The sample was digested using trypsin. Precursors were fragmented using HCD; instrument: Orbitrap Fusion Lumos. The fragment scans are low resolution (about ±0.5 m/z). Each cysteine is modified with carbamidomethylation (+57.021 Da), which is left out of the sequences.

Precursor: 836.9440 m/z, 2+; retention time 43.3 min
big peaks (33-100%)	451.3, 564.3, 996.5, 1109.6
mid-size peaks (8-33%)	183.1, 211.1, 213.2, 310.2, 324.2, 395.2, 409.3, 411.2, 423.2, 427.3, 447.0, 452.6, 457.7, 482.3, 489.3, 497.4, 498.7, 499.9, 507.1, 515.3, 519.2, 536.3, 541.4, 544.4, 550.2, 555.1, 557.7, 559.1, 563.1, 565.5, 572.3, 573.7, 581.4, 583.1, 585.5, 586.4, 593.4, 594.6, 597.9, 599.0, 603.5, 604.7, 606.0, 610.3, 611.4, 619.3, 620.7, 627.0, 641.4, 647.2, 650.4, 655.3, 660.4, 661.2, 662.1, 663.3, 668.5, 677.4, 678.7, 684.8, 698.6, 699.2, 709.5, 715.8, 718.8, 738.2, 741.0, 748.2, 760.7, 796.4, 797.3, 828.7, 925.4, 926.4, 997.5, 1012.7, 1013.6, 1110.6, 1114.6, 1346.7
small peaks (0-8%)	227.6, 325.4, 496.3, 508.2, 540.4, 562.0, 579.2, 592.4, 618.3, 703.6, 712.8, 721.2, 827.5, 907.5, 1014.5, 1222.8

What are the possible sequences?
- (pyro)-QELPLLAESVQATYK (99%)

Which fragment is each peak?
* 310.2 = y2
* 411.2 = y3
* 482.3 = y4
* 610.3 = y5
* 709.5 = y6
* 796.4 = y7
* 925.4 = y8
* 996.5 = y9
* 1109.6 = y10
* 1222.8 = y11
* 451.3 = b4
* 564.3 = b5
* 677.4 = b6
* 592.4 = y5-H2O
* 593.4 = y5-NH3
* 907.5 = y8-H2O
* 1346.7 = b13-NH3
* 213.2 = a2
* 423.2 = a4
* 536.3 = a5
* 660.4 = b6-NH3 or y12(2+)
* 565.5 = b5 13C
* 797.3 = y7 13C
* 926.4 = y8 13C
* 997.5 = y9 13C
* 1110.6 = y10 13C

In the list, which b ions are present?
b4, b5 and b6.

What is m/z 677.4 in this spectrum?
m/z 677.4 = b6; the first 6 residues (QELPLL), charge 1+.

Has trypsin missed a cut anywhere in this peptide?
No missed sites.